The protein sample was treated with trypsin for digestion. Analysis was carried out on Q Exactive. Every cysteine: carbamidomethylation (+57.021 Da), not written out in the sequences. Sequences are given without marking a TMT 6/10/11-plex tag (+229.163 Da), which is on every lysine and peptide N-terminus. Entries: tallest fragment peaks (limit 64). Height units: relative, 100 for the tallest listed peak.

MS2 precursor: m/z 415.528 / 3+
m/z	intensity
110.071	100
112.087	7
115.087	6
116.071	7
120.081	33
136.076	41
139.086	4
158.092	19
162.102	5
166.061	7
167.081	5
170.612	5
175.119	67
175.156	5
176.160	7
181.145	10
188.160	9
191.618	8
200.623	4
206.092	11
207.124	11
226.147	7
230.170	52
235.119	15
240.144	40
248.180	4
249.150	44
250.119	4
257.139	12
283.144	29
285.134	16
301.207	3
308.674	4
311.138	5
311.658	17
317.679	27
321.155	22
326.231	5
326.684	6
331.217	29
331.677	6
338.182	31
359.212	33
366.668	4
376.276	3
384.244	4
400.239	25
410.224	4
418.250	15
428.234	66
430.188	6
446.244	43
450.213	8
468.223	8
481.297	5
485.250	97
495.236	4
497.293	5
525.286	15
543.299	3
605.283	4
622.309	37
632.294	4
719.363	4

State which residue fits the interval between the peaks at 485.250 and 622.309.
Observed difference: 137.059. Matching residue: histidine (H). Residue mass: 137.059.

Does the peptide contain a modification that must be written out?
Yes, report phosphorylation on S2.

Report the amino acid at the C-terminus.
R, arginine.

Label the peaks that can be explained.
{"Imm-H": 110.071, "Imm-R-17": 112.087, "Imm-F": 120.081, "Imm-Y": 136.076, "y1-17": 158.092, "y1": 175.119, "int PH-28": 207.124, "tag ion": 230.170, "int PH": 235.119, "int HF-28": 257.139, "int FY-28": 283.144, "int HF": 285.134, "int FY": 311.138, "y4^2+": 311.658, "y2-17": 321.155, "a1": 331.217, "b4-98^2+": 331.677, "y2": 338.182, "b1": 359.212, "b2-98": 428.234, "y3-17": 468.223, "y3": 485.250, "b3-98": 525.286, "y4-17": 605.283, "y4": 622.309, "y5": 719.363}

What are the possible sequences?
ES[+79.9663]PHFYR
How sure: 99%

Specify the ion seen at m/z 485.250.
What appears at m/z 485.250 is y3, namely the last 3 residues (FYR), charge 1+.